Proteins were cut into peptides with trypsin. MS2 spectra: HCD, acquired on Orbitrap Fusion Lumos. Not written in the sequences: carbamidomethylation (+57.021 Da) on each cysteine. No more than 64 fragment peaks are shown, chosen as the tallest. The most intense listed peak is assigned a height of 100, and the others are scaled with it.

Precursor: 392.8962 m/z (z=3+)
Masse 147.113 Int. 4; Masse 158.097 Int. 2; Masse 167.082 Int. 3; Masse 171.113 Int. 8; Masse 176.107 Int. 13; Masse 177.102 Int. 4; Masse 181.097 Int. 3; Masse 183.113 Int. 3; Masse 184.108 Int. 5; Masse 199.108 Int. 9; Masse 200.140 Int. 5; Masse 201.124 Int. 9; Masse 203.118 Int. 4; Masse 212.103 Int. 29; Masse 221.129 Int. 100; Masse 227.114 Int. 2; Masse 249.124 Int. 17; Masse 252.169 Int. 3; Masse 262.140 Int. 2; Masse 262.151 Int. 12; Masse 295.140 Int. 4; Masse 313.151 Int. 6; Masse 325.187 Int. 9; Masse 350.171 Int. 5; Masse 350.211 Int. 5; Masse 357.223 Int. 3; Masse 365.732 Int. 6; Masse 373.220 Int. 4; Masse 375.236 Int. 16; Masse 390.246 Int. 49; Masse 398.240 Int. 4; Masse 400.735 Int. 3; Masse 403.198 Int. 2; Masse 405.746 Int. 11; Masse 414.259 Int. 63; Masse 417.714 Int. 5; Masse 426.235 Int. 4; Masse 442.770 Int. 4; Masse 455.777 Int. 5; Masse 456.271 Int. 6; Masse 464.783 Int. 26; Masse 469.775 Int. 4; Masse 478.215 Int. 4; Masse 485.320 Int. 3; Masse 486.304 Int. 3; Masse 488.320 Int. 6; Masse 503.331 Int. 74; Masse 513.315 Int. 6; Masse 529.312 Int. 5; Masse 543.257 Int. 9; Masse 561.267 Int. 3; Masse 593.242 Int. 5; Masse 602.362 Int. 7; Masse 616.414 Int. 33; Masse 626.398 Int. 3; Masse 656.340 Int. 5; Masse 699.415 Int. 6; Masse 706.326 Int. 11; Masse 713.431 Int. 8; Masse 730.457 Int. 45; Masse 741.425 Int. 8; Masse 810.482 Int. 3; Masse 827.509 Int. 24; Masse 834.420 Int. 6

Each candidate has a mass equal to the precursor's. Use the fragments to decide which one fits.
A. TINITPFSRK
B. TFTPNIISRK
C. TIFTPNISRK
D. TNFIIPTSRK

Candidate B.

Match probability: 99%
Explained peaks: {"221.129": "a2", "503.331": "y4", "414.259": "y7^2+", "390.246": "y3", "730.457": "y6", "616.414": "y5", "212.103": "internal PN", "464.783": "y8^2+", "827.509": "y7", "249.124": "b2", "405.746": "y7-17^2+", "325.187": "internal PNI", "199.108": "internal TP", "543.257": "b5-18", "201.124": "internal IS", "171.113": "internal TP-28", "713.431": "y6-17", "365.732": "y6^2+", "456.271": "y8-17^2+", "313.151": "internal TPN", "656.340": "b6-18", "350.171": "b3", "529.312": "y9-18^2+", "455.777": "y8-18^2+", "184.108": "internal PN-28", "373.220": "y3-17", "295.140": "internal TPN-18", "426.235": "internal TPNI", "147.113": "y1", "561.267": "b5", "357.223": "y6-17^2+", "810.482": "y7-17", "486.304": "y4-17", "485.320": "y4-18", "252.169": "y4^2+", "183.113": "internal IS-18", "181.097": "internal TP-18"}